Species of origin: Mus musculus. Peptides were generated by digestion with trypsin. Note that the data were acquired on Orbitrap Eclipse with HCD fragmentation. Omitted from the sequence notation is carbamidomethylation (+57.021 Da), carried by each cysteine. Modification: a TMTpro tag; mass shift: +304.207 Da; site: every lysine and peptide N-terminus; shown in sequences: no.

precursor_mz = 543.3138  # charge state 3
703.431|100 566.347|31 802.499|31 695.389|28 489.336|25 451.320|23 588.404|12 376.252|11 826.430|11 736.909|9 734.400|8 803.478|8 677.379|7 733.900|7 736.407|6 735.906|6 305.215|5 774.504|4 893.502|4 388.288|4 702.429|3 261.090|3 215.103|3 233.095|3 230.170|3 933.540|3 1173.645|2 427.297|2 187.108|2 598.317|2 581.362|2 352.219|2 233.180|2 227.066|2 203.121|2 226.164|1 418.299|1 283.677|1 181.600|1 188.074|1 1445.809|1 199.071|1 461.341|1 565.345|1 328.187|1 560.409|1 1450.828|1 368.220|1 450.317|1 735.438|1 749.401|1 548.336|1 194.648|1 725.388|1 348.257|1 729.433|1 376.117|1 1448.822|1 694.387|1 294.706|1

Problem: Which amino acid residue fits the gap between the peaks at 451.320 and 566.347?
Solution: Gap 115.027: aspartate (D), residue mass 115.027.

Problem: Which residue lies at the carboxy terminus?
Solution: Lysine, written K.

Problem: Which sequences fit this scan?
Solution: ALVDVMEDK (confidence 0.99)

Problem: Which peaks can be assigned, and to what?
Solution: internal VD-CO 187.11 | internal VD 215.10 | y1++ 226.16 | internal ME-CO 233.10 | internal ME 261.09 | y2++ 283.68 | cleaved tag 305.22 | internal LVD 328.19 | a1 348.26 | internal MED 376.12 | b1 376.25 | y1 451.32 | a2 461.34 | b2 489.34 | y2-H2O 548.34 | a3 560.41 | y2 566.35 | b3 588.40 | y3-H2O 677.38 | y3 695.39 | b4 703.43 | a5 774.50 | b5 802.50 | y4 826.43 | b6 933.54

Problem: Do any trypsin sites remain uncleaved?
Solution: None present.

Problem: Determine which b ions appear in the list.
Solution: b1, b2, b3, b4, b5 and b6.

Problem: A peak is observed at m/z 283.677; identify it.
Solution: The peak at m/z 283.677 belongs to y2++, i.e. the last 2 residues (DK), charge 2+.

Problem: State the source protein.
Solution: L-lactate dehydrogenase A chain (Ldha, P06151), residues 49 to 57.